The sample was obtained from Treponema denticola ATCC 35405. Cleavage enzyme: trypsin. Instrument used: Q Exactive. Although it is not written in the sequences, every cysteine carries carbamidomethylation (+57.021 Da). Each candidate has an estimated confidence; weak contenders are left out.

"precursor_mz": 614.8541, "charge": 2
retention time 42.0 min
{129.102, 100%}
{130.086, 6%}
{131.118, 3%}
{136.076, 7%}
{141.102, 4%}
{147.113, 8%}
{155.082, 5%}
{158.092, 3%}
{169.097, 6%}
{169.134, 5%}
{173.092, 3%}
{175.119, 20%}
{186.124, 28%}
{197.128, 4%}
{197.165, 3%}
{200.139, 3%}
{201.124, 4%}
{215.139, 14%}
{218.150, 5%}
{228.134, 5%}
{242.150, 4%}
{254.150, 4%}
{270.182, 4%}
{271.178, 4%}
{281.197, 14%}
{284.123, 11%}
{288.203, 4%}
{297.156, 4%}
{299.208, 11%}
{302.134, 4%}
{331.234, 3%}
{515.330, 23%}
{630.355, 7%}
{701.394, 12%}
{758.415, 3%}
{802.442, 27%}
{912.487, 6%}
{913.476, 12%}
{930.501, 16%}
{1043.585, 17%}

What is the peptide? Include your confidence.
GKLQTADNLLR
Estimated probability: 99%
Other possibilities: none found

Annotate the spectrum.
int TA-H2O (155.082) | y1-NH3 (158.092) | b2-NH3 (169.097) | int TA (173.092) | y1 (175.119) | b2 (186.124) | int NL-CO (200.139) | int NL (228.134) | int LQ (242.150) | y2-NH3 (271.178) | b3-H2O (281.197) | y2 (288.203) | b3 (299.208) | y4 (515.330) | y5 (630.355) | y6 (701.394) | y7 (802.442) | y8-H2O (912.487) | y8-NH3 (913.476) | y8 (930.501) | y9 (1043.585)

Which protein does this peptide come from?
Uncharacterized protein (TDE_2751, Q73J25), residues 186 to 196.